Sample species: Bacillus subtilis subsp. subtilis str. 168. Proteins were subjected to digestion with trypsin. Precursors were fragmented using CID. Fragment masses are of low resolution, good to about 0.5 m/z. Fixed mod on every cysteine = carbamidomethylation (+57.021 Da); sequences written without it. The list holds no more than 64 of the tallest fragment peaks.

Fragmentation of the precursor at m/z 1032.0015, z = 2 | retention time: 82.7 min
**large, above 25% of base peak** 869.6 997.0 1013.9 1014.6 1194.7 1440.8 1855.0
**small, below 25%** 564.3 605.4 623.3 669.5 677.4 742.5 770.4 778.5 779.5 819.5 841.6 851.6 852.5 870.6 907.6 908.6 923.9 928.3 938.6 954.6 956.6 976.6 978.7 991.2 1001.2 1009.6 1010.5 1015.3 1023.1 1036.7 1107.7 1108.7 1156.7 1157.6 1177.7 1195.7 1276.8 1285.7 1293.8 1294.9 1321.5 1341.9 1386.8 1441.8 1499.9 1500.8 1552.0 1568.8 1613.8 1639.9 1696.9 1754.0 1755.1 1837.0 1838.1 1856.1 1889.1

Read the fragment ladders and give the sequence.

With m/z 1032.0015 and charge 2+, the precursor has a neutral mass of 2061.988 Da.

Reading the y ions from the C-terminus, with water plus a proton (19.018) as the start:
y(n) 564.3: +545.3 = an unresolved gap
y(n) 677.4: +113.1 = L/I
y(n) 778.5: +101.1 = T
y(n) 907.6: +129.1 = E
y(n) 1036.7: +129.1 = E
y(n) 1107.7: +71.0 = A
y(n) 1194.7: +87.0 = S
y(n) 1293.8: +99.1 = V
y(n) 1440.8: +147.0 = F
y(n) 1568.8: +128.0 = K/Q
y(n) 1639.9: +71.1 = A
y(n) 1696.9: +57.0 = G
y(n) 1754.0: +57.1 = G
y(n) 1855.0: +101.0 = T
From the last y ion to the intact peptide (MH+): 208.0 = a gap that may be A + H (this step gives no order)

b series | from N-terminus | start H+ (1.007):
b(n) 623.3: +622.3 = an unresolved gap
b(n) 770.4: +147.1 = F
b(n) 869.6: +99.2 = V
b(n) 956.6: +87.0 = S
b(n) 1156.7: +200.1 = a gap that may be A + E, or L/I + S, or T + V (this step gives no order)
b(n) 1285.7: +129.0 = E
b(n) 1386.8: +101.1 = T
b(n) 1499.9: +113.1 = L/I
b(n) 1613.8: +113.9 = N
b(n) 1889.1: +275.3 = a gap that may be C(+57.02) + D, or F + K/Q, or K/Q + M(+15.99) (this step gives no order)
Remainder from the last b ion to MH+ minus water: 155.9 = R

From these steps alone: {208.0}TGGA(K/Q)FVSAEETLN{275.3}R. L is written for L/I.

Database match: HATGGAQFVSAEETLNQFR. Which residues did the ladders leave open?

208.0 = HA (calculated 208.096)
275.3 = QF (calculated 275.127)
The peptide's calculated mass is 2061.987 Da.

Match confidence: 99%
Labelled peaks: 564.3 = y4; 605.4 = b7-18; 623.3 = b7; 677.4 = y5; 742.5 = a8; 770.4 = b8; 778.5 = y6; 779.5 = y6 M+1; 851.6 = b9-18; 869.6 = b9; 870.6 = b9 M+1; 907.6 = y7; 908.6 = y7 M+1; 938.6 = b10-18; 954.6 = y18-18^2+; 956.6 = b10; 1009.6 = b11-18; 1010.5 = b11-17; 1023.1 = p-18^2+; 1036.7 = y8; 1107.7 = y9; 1108.7 = y9 M+1; 1156.7 = b12; 1157.6 = b12 M+1; 1177.7 = y10-17; 1194.7 = y10; 1195.7 = y10 M+1; 1276.8 = y11-17; 1285.7 = b13; 1293.8 = y11; 1294.9 = y11 M+1; 1386.8 = b14; 1440.8 = y12; 1441.8 = y12 M+1; 1499.9 = b15; 1500.8 = b15 M+1; 1552.0 = y13-17; 1568.8 = y13; 1613.8 = b16; 1639.9 = y14; 1696.9 = y15; 1754.0 = y16; 1755.1 = y16 M+1; 1837.0 = y17-18; 1855.0 = y17; 1856.1 = y17 M+1; 1889.1 = b18